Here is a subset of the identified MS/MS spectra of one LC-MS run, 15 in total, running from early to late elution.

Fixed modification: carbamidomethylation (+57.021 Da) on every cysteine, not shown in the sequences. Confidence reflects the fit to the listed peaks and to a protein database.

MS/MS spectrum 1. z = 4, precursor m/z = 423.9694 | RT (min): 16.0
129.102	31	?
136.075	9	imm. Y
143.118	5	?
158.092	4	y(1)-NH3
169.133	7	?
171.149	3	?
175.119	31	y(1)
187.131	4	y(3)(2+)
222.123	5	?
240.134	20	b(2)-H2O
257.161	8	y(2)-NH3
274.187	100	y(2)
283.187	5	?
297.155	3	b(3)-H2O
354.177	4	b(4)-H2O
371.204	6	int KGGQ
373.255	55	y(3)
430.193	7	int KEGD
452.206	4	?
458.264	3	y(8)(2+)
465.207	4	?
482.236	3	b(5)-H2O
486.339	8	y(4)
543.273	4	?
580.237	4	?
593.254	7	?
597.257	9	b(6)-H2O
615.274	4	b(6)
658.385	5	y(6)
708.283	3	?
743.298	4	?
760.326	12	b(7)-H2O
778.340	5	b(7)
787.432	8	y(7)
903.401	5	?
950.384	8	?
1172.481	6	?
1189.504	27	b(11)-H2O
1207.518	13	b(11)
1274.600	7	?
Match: EKGGQDYKEGDLVVR
Probability correct: 99%
Alternatives: none in contention
Molecular formula: C72H117N21O26; Explained intensity: 76%; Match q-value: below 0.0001

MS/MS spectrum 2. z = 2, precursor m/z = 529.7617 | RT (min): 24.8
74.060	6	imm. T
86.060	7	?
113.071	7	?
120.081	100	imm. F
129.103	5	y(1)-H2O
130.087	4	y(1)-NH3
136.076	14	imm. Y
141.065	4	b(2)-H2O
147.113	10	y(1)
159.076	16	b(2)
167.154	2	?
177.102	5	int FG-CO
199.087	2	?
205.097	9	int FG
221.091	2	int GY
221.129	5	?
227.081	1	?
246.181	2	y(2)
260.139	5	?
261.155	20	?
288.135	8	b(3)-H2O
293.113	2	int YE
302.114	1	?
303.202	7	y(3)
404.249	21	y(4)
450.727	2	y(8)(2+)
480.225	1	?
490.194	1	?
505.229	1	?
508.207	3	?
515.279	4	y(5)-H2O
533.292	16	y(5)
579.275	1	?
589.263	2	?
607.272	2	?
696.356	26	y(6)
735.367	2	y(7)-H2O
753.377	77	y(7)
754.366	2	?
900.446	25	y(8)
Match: GTFGYETGVK
Probability correct: 99%
Alternatives: none in contention
Molecular formula: C48H71N11O16; Explained intensity: 85%; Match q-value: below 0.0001

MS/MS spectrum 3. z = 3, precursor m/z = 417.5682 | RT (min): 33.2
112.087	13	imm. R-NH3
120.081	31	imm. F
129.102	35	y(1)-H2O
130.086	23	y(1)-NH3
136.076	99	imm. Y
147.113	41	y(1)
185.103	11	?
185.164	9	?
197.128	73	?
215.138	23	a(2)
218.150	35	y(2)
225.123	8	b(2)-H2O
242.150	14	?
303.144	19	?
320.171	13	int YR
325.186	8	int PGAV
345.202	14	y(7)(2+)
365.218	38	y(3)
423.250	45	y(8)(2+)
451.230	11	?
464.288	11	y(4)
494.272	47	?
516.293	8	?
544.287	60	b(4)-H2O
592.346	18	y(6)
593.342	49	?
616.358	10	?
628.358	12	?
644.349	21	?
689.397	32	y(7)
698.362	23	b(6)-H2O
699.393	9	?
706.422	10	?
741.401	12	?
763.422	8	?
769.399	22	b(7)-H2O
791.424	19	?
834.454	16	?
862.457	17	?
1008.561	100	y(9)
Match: ELYRPGAVFAK
Probability correct: 99%
Alternatives: none in contention
Molecular formula: C59H91N15O15; Explained intensity: 65%; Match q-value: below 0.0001
Probably mixed in: GAIVAFTR (2+), giving 242.150 b(3), 494.272 y(4), 593.342 y(5), 706.422 y(6)

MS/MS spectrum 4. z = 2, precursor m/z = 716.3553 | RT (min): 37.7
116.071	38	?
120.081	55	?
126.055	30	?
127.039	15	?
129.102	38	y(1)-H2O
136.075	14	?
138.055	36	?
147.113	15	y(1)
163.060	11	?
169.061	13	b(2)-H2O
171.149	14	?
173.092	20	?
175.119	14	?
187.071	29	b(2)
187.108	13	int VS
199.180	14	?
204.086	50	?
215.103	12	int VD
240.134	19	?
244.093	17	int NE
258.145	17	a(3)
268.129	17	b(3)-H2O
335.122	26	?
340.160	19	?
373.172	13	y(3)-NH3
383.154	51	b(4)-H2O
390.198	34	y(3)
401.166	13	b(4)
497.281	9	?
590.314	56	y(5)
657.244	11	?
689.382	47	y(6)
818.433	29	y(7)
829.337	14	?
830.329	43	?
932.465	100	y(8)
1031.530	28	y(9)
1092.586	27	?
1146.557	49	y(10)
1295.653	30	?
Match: EGVDVNEVSINEK
Probability correct: 99%
Alternatives: none in contention
Molecular formula: C59H98N16O25; Explained intensity: 54%; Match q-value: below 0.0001

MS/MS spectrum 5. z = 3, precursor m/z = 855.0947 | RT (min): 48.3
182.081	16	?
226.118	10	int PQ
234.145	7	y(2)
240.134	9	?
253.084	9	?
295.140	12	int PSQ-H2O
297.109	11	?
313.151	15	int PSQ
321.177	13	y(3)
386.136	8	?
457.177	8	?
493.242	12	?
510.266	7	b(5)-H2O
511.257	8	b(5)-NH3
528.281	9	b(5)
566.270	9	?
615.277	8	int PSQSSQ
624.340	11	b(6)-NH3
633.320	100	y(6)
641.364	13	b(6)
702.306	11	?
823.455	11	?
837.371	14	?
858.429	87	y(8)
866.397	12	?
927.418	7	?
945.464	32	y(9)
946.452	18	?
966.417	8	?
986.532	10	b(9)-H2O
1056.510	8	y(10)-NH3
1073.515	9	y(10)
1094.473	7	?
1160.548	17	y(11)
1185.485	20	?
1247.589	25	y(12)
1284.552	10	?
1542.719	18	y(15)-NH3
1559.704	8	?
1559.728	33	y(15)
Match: QAQSLILSYPSQSSQSPQPSQSSK
Probability correct: 90%
Alternatives: none in contention
Molecular formula: C108H175N31O41; Explained intensity: 69%; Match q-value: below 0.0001

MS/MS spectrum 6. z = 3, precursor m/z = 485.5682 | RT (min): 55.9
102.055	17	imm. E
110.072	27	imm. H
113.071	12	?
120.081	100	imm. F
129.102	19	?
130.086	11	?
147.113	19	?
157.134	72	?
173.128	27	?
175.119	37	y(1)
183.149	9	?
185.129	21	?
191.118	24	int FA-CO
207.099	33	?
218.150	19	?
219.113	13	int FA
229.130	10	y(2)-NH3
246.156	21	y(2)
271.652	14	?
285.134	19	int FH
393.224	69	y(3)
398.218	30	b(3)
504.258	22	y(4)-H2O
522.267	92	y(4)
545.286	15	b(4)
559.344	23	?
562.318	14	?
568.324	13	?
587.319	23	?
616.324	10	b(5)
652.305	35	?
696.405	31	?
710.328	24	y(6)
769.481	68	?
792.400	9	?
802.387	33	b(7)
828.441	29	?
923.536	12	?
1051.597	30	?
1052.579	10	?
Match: LFHFAEGMEFAR
Probability correct: 99%
Alternatives: none in contention
Molecular formula: C68H95N17O17S; Explained intensity: 51%; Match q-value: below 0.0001

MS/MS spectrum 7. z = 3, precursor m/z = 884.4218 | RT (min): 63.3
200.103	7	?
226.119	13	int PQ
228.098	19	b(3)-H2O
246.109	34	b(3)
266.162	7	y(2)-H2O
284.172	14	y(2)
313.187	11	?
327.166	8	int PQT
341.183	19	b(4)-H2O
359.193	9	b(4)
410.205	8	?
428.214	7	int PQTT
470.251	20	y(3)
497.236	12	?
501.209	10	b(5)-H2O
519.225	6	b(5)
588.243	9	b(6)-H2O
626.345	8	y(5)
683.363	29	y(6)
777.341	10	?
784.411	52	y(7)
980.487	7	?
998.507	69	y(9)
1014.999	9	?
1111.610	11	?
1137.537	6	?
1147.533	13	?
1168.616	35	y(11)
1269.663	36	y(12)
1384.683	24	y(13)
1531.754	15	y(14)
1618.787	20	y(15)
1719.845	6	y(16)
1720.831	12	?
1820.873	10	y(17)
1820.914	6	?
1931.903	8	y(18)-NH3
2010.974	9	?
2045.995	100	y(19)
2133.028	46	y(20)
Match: SGTLCSPQTTSFDTGIDVTGGVWHK
Probability correct: 99%
Alternatives: none in contention
Molecular formula: C114H175N31O40S; Explained intensity: 84%; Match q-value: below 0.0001

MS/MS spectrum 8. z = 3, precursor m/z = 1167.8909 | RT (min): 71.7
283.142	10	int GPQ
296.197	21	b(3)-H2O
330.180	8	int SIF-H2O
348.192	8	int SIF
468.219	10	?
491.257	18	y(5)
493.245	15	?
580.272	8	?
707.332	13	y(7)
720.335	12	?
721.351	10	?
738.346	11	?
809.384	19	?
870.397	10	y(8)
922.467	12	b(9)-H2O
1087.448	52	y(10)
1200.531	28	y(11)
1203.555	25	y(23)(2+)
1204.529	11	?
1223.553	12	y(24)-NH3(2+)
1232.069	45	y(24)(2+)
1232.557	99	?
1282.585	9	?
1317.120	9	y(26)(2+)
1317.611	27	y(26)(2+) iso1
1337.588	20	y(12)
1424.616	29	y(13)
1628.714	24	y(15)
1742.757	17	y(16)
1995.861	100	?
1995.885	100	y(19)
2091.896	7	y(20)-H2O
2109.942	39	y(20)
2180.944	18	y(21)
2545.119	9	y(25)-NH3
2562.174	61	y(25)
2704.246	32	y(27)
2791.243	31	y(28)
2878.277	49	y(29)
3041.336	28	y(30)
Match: LSIFYSSAAVGPQANPGVNGFSHLGCYSEGTTGR
Probability correct: 99%
Alternatives: none in contention
Molecular formula: C153H229N43O50S; Explained intensity: 72%; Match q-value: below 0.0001

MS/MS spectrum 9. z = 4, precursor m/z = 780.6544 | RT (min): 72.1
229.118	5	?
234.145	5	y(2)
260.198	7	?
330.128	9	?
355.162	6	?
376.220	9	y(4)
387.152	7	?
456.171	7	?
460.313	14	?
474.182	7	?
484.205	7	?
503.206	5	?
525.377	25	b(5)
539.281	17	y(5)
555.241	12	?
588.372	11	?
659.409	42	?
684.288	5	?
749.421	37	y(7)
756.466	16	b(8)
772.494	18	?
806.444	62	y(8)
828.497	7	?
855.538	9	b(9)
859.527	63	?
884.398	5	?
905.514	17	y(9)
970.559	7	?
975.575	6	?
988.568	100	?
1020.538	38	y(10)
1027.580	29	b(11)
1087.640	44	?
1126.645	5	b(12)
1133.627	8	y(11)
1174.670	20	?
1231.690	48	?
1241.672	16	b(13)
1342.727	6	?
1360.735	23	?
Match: KVIAISSGVGDVDLTNQCEIDVGPIYAASK
Probability correct: 90%
Alternatives: none in contention
Molecular formula: C135H223N35O47S; Explained intensity: 37%; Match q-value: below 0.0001
Probably mixed in: AEEGSVESIAQSLLK (2+), giving 260.198 y(2), 330.128 b(3), 387.152 b(4), 460.313 y(4), 474.182 b(5), 588.372 y(5), 659.409 y(6), 772.494 y(7), 859.527 y(8), 988.568 y(9), 1087.640 y(10), 1174.670 y(11), 1231.690 y(12), 1360.735 y(13)

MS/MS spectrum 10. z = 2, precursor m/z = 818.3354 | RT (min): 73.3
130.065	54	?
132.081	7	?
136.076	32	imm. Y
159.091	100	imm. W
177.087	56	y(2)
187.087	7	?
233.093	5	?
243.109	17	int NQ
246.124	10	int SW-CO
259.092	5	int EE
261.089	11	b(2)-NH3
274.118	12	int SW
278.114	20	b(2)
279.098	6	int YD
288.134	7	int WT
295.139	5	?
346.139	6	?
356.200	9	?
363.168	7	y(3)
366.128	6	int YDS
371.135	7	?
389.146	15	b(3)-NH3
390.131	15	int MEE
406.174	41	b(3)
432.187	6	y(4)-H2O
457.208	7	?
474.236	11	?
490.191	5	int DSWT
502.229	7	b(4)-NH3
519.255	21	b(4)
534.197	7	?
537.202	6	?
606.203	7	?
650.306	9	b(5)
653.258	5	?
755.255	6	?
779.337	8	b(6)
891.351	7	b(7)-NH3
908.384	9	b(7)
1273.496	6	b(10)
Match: YNQLMEEYDSWTG
Probability correct: 99%
Alternatives: none in contention
Molecular formula: C72H98N16O26S; Explained intensity: 75%; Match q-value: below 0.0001

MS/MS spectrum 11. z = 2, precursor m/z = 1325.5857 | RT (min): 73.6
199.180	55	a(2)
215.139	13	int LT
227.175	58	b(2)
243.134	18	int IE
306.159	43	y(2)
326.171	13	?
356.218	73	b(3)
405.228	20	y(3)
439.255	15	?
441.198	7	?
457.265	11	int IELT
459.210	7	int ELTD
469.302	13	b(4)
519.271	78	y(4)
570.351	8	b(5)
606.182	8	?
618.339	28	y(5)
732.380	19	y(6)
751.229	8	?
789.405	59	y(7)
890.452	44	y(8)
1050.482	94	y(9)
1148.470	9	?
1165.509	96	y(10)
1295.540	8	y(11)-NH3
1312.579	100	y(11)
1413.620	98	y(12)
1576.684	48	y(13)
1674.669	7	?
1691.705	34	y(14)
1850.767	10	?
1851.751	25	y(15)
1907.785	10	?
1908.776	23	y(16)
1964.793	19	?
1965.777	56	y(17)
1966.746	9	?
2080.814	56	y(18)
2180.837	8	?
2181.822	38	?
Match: LIELTDGGCDYTFDCTGNVNVMR
Probability correct: 99%
Alternatives: none in contention
Molecular formula: C110H172N30O40S3; Explained intensity: 88%; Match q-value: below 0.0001

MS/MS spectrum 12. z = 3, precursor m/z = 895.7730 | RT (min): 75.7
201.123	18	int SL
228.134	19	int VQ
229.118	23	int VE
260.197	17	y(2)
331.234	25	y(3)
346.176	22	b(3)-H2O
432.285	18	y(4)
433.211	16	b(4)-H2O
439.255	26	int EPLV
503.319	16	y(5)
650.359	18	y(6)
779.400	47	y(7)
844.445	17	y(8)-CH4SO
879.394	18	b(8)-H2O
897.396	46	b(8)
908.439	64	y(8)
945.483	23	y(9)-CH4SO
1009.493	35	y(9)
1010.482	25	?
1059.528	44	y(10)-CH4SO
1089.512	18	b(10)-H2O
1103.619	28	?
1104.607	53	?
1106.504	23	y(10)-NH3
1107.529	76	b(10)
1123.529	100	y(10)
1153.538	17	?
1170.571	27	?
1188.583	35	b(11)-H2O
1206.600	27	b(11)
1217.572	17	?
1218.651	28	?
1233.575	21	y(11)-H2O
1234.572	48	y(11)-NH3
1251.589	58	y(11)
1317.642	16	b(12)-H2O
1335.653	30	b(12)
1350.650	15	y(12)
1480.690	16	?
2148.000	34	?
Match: YSLSLGM(ox)EPLVEVQNTEEM(ox)ATAIK
Probability correct: 99%
Alternatives: none in contention
Molecular formula: C115H189N27O42S2; Explained intensity: 80%; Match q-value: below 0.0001

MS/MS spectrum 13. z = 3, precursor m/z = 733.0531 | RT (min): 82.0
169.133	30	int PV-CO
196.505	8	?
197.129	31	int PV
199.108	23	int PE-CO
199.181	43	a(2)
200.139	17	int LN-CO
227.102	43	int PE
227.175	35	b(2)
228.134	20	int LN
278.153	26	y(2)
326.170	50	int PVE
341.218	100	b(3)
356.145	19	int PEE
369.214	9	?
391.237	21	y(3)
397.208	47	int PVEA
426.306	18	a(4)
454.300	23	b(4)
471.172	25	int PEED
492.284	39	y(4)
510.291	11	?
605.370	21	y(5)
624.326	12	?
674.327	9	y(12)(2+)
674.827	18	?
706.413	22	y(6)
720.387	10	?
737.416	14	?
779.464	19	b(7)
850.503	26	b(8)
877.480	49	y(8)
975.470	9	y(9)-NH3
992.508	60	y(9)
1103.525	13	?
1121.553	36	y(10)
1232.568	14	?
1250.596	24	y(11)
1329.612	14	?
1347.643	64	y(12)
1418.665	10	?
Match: LLNLPVEAPEEDGNTLTLMK
Probability correct: 99%
Alternatives: none in contention
Molecular formula: C96H161N23O33S; Explained intensity: 88%; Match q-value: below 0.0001

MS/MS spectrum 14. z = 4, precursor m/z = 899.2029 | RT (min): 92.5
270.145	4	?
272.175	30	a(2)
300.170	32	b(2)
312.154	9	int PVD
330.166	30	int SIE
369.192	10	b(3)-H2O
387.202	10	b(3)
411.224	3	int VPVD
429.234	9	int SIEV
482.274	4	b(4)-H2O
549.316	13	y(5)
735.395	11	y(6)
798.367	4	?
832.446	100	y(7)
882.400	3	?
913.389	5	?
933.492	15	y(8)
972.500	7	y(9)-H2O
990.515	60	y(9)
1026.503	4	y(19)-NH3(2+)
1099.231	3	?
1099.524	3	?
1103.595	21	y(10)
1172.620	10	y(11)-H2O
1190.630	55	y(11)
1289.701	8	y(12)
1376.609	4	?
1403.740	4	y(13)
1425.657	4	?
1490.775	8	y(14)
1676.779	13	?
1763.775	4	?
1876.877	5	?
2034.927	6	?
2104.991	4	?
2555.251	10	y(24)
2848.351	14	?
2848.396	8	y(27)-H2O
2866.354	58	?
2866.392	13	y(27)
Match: LWSIEVPVDGAKDDDKSTFSNVSLGTPWGGFLR
Probability correct: 90%
Alternatives: none in contention
Molecular formula: C163H245N41O51; Explained intensity: 79%; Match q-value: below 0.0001

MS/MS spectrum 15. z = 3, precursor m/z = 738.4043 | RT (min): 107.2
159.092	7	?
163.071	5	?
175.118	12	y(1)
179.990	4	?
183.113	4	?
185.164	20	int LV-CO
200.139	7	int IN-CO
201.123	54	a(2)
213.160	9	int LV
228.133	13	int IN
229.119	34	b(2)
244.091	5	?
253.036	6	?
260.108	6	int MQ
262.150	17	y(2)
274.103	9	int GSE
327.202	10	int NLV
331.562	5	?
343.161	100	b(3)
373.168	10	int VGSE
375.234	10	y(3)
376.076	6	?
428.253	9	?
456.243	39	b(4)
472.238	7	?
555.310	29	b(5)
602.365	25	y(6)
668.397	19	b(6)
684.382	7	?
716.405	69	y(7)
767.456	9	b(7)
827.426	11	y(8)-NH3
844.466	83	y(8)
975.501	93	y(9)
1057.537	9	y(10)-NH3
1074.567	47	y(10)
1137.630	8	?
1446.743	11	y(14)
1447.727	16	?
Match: DINLVLVGSEVVMQNGGIISR
Probability correct: 99%
Alternatives: none in contention
Molecular formula: C95H165N27O31S; Explained intensity: 89%; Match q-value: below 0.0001

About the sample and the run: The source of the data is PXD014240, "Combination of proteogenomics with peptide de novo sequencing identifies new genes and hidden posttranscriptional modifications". The specimen is from Sordaria macrospora. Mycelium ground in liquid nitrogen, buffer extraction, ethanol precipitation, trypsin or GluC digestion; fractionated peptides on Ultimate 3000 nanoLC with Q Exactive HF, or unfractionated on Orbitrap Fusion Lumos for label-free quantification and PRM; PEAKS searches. Protease used: trypsin.